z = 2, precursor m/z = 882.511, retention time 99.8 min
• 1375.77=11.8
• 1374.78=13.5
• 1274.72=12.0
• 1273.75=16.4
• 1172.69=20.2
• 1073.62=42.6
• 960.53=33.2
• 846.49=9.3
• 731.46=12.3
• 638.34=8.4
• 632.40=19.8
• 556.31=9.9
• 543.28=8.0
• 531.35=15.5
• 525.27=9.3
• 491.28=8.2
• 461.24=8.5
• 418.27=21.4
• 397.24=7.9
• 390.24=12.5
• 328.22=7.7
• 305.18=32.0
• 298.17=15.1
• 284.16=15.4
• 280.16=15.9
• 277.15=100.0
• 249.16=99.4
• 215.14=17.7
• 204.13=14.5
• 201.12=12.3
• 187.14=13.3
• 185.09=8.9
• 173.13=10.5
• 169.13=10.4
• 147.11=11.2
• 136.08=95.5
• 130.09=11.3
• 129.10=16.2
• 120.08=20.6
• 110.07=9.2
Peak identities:
- y(1)-H2O, 129.10
- y(1)-NH3, 130.09
- imm Y, 136.08
- y(1), 147.11
- internal TV-CO, 173.13
- internal LT-CO, 187.14
- internal TV, 201.12
- y(2), 204.13
- internal LT, 215.14
- a(2), 249.16
- b(2), 277.15
- y(3), 305.18
- internal LLT, 328.22
- b(3), 390.24
- y(4), 418.27
- b(4), 491.28
- y(5), 531.35
- y(6), 632.40
- y(7), 731.46
- y(8), 846.49
- y(9), 960.53
- y(10), 1073.62
- y(11), 1172.69
- y(13), 1374.78
Top hit: YLLTTVINDVTLLTGK
Confidence: 99%
Also possible: none
Modified residues: none
Bond coverage: 14 of 15
Protein match: Nuclear pore complex protein Nup205 (Nup205, Q8IQV9)
Protein's organism: Drosophila melanogaster
Observed mass: 1763.007 Da
Order taken from the database: Y1-L2

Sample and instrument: The sample was sourced from Drosophila melanogaster. The peptides result from digestion with trypsin. Instrument used: Q Exactive. Fragmentation used: HCD.